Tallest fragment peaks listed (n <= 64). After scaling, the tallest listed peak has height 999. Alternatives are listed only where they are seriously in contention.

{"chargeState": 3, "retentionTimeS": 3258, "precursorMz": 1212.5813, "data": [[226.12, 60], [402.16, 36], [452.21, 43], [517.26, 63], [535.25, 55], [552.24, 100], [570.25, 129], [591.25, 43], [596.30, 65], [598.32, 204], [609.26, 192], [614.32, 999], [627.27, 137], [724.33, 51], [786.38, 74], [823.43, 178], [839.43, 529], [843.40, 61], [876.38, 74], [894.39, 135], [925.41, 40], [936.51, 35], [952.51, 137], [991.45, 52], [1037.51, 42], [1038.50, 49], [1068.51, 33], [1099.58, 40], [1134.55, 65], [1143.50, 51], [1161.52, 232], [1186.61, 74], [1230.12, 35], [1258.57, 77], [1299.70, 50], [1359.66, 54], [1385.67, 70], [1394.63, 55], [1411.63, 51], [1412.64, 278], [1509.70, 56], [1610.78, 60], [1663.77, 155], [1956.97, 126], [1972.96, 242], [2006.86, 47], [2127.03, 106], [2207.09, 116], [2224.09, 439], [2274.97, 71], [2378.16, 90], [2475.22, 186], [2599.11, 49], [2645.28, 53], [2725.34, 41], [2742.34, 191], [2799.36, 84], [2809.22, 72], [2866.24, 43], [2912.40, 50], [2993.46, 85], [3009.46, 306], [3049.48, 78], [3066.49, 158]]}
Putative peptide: TGDAGPAGPP[Oxidation]GPP[Oxidation]GPPGPPGPPSGGYDLSFLPQPP[Oxidation]QEK
ID confidence: moderate
Observed mass: 3634.722 Da
Interpreted peaks: 226.12 int. PQ | 402.16 b5 | 517.26 y4 | 535.25 int. PP[Oxidation]GPP[Oxidation]G | 552.24 b7-H2O | 570.25 b7 | 596.30 y5-H2O | 609.26 b8-H2O | 614.32 y5 | 627.27 b8 | 724.33 b9 | 839.43 y7 | 876.38 b11-H2O | 894.39 b11 | 952.51 y8 | 991.45 b12 | 1099.58 y9 | 1143.50 b14-H2O | 1161.52 b14 | 1186.61 y10 | 1258.57 b15 | 1299.70 y11 | 1394.63 b17-H2O | 1412.64 b17 | 1509.70 b18 | 1663.77 b20 | 1972.96 y18 | 2127.03 y20 | 2224.09 y21 | 2378.16 y23 | 2475.22 y24 | 2645.28 y26 | 2725.34 y27-NH3 | 2742.34 y27 | 2799.36 y28 | 2912.40 y29 | 3009.46 y30 | 3066.49 y31

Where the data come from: Conditions of this sample: material: bone; setting: modern reference specimen. The protease used was trypsin. The instrument in this experiment was Orbitrap Exploris 480.